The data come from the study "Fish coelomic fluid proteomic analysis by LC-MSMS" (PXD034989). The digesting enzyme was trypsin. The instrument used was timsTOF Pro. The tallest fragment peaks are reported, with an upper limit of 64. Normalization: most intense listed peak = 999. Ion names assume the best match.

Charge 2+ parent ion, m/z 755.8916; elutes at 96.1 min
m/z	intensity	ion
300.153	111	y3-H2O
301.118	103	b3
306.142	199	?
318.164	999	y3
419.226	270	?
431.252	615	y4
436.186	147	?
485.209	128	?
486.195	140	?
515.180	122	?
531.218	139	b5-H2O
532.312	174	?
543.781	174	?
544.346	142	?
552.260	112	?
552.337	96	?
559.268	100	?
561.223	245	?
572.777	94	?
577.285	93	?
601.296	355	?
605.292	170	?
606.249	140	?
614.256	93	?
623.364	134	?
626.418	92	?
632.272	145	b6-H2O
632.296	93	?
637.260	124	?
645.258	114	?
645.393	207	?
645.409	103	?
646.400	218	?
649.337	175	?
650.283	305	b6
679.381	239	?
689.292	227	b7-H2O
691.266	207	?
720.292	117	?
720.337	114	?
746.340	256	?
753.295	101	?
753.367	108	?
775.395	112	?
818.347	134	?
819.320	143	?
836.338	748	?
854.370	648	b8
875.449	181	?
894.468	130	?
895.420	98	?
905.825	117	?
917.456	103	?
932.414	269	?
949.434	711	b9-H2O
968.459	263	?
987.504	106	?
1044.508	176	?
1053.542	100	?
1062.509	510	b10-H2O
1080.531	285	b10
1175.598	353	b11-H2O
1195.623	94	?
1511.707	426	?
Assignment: ADNTFTGFLILPTT
P(correct): 0.90
Could also be: nothing close
Chemical formula: C70H107N15O22
Theoretical neutral mass: 1509.7715 Da
Error: -1.9 ppm
Matched intensity: 37%
Backbone bonds with an ion: 5 of 13
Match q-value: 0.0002
Precursor neutral mass: 1509.769 Da